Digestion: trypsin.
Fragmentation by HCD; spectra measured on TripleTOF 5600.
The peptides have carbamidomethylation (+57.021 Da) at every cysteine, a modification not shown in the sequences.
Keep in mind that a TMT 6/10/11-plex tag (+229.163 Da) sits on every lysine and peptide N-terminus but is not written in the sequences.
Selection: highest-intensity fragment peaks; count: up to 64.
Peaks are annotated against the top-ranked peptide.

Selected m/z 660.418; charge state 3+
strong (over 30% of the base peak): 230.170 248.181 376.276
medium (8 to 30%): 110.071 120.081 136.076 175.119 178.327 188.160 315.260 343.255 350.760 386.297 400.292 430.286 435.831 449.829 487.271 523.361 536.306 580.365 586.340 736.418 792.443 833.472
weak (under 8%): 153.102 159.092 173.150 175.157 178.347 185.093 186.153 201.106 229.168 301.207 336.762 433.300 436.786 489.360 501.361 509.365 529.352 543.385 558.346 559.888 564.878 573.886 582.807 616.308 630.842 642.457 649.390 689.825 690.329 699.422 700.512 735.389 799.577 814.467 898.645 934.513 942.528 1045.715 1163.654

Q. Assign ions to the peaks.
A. y1 +K (376.276); y2 +C (536.306); y3 +I (649.390); y4 +S (736.418); y5 +P (833.472); y6 +T (934.513); b1 +I (343.255); b2 +K (700.512); b2(2+) (350.760); b3 +V (799.577); b3(2+) (400.292); b4 +V (898.645); b4(2+) (449.829); b5 +F (1045.715); b5(2+) (523.361); b6(2+) +T (573.886); b6-H2O(2+) (564.878); a1 (315.260); immonium F (120.081); tag ion (230.170)

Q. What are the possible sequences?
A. IKVVFTPSICK
ID confidence: secure, 99%

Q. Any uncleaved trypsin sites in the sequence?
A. Cleavage did not occur after K2; the total is 1.

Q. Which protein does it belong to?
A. Latent-transforming growth factor beta-binding protein 1 (LTBP1, Q14766), residues 352 to 362.

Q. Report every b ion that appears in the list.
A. b1, b2, b3, b4, b5 and b6.

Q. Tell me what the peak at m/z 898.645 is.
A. m/z 898.645 corresponds to b4, i.e. the first 4 residues (IKVV), charge 1+.